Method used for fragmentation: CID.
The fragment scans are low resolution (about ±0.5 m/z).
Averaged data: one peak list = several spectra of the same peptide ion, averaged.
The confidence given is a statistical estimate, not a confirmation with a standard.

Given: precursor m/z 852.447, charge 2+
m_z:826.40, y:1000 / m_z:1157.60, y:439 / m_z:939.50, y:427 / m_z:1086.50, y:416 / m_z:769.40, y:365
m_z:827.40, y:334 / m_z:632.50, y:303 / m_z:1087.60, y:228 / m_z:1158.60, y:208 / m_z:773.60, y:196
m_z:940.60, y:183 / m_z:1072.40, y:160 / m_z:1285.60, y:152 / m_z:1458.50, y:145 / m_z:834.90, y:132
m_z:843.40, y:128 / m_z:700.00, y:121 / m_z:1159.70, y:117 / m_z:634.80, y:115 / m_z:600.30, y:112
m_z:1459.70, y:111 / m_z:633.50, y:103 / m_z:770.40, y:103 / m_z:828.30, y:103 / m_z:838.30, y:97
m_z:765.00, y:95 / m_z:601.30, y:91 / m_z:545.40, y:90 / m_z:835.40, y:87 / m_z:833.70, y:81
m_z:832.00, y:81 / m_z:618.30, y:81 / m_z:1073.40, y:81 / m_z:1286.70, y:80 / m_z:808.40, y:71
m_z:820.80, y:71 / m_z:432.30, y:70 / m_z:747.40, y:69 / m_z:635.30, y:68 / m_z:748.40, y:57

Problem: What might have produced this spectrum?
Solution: SAFLQAFLGHSLGEAR
How sure: confident

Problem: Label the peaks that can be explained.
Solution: {"432.30": "y(4)+", "545.40": "y(5)+", "632.50": "y(6)+", "769.40": "y(7)+", "826.40": "y(8)+", "939.50": "y(9)+", "1086.50": "y(10)+", "1157.60": "y(11)+", "1285.60": "y(12)+", "700.00": "y(13)++", "773.60": "y(14)++", "618.30": "b(6)+", "1072.40": "b(10)+", "1458.50": "b(14)+", "808.40": "y(8)-H2O+", "600.30": "b(6)-H2O+", "747.40": "b(7)-H2O+", "843.40": "precursor-H2O++", "633.50": "y(6)+ isotope", "770.40": "y(7)+ isotope", "827.40": "y(8)+ isotope", "940.60": "y(9)+ isotope", "1073.40": "b(10)+ isotope", "1087.60": "y(10)+ isotope", "1158.60": "y(11)+ isotope", "1286.70": "y(12)+ isotope", "1459.70": "b(14)+ isotope"}

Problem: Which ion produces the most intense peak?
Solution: The ion at m/z 826.40 is y(8)+, corresponding to the last 8 residues (GHSLGEAR), charge 1+.

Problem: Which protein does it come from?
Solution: Mitochondrial Rho GTPase 2 (Rhot2, Q7TSA0), residues 431 to 446.

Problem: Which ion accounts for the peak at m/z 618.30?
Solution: The ion b(6)+ accounts for m/z 618.30: the first 6 residues (SAFLQA), charge 1+.